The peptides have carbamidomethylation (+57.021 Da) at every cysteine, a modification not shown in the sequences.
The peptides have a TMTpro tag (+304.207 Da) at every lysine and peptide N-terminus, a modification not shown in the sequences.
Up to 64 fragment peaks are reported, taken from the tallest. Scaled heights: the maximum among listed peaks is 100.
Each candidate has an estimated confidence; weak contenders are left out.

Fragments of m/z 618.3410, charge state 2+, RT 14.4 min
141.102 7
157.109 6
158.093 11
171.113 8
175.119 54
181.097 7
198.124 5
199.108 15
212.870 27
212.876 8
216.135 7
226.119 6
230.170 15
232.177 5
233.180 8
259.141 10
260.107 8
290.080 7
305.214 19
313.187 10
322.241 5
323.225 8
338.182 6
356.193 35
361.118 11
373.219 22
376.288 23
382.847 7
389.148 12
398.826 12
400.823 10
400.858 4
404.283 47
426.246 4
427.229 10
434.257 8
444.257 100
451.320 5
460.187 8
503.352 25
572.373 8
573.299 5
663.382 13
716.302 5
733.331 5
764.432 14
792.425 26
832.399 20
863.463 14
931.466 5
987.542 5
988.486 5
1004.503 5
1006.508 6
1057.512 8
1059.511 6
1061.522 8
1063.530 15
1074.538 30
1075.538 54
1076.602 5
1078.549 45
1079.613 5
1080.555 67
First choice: VVCEAPTR
Confidence: very strong
Modifications: only the fixed ones
Molecular formula: C46[13C]7H91N13[15N]2O16S
Calculated mass: 1234.6664 Da
Mass error: +0.8 ppm
Intensity explained: 55%
Bonds covered: 6 of 7
Protein: SLIT and NTRK-like family, member 1 (Slitrk1, D3Z8D8)
Residues: 239-246
Taxon: Rattus norvegicus
Order not shown by the fragments: P6-T7
What each peak is: 444.257 is y_4 | 175.119 is y_1 | 404.283 is b_1 | 356.193 is y_3-NH3 | 792.425 is b_4 | 503.352 is b_2 | 376.288 is a_1 | 373.219 is y_3 | 832.399 is y_7 | 305.214 is tag ion | 199.108 is int. PT | 764.432 is a_4 | 863.463 is b_5 | 663.382 is b_3 | 389.148 is int. VCE | 158.093 is y_1-NH3 | 361.118 is int. CEA | 259.141 is y_2-NH3 | 427.229 is y_4-NH3 | 171.113 is int. PT-CO | 460.187 is int. VCEA | 260.107 is int. VC | 290.080 is int. CE | 181.097 is int. PT-H2O | 157.109 is y_1-H2O | 573.299 is y_5 | 733.331 is y_6 | 716.302 is y_6-NH3 | 426.246 is y_4-H2O

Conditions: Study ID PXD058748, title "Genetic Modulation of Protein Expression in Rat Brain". Taxonomy: Rattus norvegicus. Conditions of this sample: material: whole brain. The protease used was trypsin. Precursors were fragmented using HCD; instrument: Orbitrap Fusion.